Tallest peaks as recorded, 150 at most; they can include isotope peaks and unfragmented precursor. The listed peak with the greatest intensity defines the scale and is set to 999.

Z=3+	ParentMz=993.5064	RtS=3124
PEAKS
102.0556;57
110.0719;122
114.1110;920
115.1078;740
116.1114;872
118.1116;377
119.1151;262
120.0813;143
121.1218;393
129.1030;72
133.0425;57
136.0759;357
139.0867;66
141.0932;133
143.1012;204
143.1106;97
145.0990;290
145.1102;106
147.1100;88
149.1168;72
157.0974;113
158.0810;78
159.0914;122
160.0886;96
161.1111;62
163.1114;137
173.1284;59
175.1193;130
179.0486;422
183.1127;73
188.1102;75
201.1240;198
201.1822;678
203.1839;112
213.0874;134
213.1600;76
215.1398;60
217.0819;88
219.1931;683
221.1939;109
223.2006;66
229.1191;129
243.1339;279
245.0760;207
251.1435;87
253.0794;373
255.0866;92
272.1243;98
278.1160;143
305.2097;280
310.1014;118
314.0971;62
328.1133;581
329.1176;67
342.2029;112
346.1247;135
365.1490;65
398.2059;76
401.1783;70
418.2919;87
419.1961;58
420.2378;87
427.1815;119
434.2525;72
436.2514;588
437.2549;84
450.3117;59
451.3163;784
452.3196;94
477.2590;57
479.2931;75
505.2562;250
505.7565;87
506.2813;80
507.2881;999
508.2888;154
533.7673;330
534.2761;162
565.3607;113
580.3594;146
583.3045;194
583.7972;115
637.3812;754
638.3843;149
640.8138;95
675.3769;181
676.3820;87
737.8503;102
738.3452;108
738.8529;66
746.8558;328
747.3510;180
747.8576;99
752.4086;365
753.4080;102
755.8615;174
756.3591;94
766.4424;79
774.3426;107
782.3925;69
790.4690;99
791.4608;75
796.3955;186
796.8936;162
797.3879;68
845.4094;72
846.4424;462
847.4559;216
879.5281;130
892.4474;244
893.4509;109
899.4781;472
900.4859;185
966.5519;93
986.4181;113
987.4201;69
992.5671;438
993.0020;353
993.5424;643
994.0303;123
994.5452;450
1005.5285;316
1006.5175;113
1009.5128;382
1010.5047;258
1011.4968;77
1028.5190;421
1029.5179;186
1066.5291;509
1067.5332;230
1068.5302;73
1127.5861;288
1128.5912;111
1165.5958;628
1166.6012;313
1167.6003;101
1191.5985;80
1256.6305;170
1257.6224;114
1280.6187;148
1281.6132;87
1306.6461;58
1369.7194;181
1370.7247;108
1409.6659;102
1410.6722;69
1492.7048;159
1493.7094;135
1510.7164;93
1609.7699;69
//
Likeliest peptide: [+304.2054]-MAPAGNYGVDETVLEVEFDGEK[+304.2054]
Match confidence: 0.99
Mods: an iTRAQ 8-plex tag on the N-terminus and an iTRAQ 8-plex tag on K22
Monoisotopic mass: 2977.4840 Da
Precursor mass error: +4.5 ppm
Share of listed intensity explained: 56%
Bond coverage: 19 of 21
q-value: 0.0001
Taxon: Penaeus vannamei
Cleavage: one end was not made by the enzyme
Assignments: 102.0556: immonium E, 114.1110: reporter ion, 115.1078: reporter ion, 116.1114: reporter ion, 118.1116: reporter ion, 119.1151: reporter ion, 121.1218: reporter ion, 129.1030: internal-GV-CO, 136.0759: immonium Y, 157.0974: internal-GV, 173.1284: internal-TV-CO, 183.1127: internal-TV-H2O, 201.1240: internal-TV, 213.1600: internal-VL, 215.1398: internal-LE-CO, 217.0819: internal-DE-CO, 229.1191: internal-EV, 243.1339: internal-LE, 245.0760: internal-DE, 272.1243: internal-GVD, 305.2097: cleaved tag, 328.1133: internal-DET-H2O, 329.1176: internal-DET-H2O isotope, 342.2029: internal-VLE, 346.1247: internal-DET, 436.2514: b1, 437.2549: b1 isotope, 451.3163: y1, 452.3196: y1 isotope, 479.2931: a2, 507.2881: b2, 508.2888: b2 isotope, 580.3594: y2, 637.3812: y3, 638.3843: y3 isotope, 675.3769: b4, 676.3820: b4 isotope, 752.4086: y4, 753.4080: y4 isotope, 846.4424: b6, 899.4781: y5, 900.4859: y5 isotope, 1009.5128: b7, 1028.5190: y6, 1029.5179: y6 isotope, 1066.5291: b8, 1067.5332: b8 isotope, 1068.5302: b8 2nd isotope, 1127.5861: y7, 1128.5912: y7 isotope, 1165.5958: b9, 1166.6012: b9 isotope, 1167.6003: b9 2nd isotope, 1256.6305: y8, 1280.6187: b10, 1281.6132: b10 isotope, 1369.7194: y9, 1370.7247: y9 isotope, 1409.6659: b11, 1410.6722: b11 isotope, 1492.7048: b12-H2O, 1493.7094: b12-H2O isotope, 1510.7164: b12, 1609.7699: b13

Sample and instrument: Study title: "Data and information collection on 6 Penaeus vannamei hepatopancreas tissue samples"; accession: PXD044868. Sample organism: Penaeus vannamei. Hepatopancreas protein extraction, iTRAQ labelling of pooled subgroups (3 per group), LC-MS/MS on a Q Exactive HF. The sample: material: hepatopancreas; treatment: white spot syndrome virus infection; time: 12 h post infection. Peptides were produced with trypsin as the protease. The mass spectrometer used for acquisition was Q Exactive HF.